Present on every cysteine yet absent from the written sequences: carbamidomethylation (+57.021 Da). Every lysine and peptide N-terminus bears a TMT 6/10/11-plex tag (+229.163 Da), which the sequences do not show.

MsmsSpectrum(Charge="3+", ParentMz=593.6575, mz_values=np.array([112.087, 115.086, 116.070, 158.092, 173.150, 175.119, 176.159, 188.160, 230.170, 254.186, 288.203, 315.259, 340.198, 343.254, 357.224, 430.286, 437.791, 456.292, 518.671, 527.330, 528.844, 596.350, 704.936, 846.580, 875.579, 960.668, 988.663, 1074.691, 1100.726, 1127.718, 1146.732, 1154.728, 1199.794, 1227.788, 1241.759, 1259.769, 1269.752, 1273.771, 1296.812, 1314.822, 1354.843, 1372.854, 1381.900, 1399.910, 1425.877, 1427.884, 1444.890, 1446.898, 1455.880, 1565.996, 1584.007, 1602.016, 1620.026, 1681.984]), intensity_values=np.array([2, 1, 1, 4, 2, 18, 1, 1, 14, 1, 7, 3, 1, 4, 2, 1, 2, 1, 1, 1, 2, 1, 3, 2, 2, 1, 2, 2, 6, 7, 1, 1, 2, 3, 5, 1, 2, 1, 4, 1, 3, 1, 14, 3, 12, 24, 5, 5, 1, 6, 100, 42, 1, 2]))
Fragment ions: 175.119 y1 +R | 288.203 y2 +L | 343.254 b1 +L | 430.286 b2 +S | 437.791 b4 2+ +SK | 158.092 y1-NH3 | 357.224 y3-H3PO4 | 456.292 y4-H3PO4 | 527.330 y5-H3PO4 | 528.844 b6-H3PO4 2+ | 1127.718 b7-H3PO4 | 315.259 a1 | 112.087 imm R-NH3 | 230.170 whole tag
Peptide: LSSKLS(ph)AVS(ph)LR (95%)
Mods: phosphorylation on S6 and phosphorylation on S9 | Chemical formula: C66[13C]8H135N17[15N]2O26P2 | Monoisotopic mass: 1777.9510 Da | Error: -0.2 ppm | Backbone bonds with an ion: 5 of 10 | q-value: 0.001 | Measured neutral mass: 1777.951 Da

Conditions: Taxonomy: Homo sapiens. Sample conditions: strain: iPSC line with NKX2-1 GFP and SFTPC tdTomato reporters; material: iPSC-derived alveolar epithelial type 2 cells; genotype: doxycycline-inducible KRAS G12D in AAVS1; extract: phosphopeptide enrichment; tmt mix: doxycycline vs vehicle. Enzyme used for proteolysis: trypsin. Spectrometer: Q Exactive HF-X. Processing: isotope clusters collapsed and converted to charge 1; other peaks left as measured.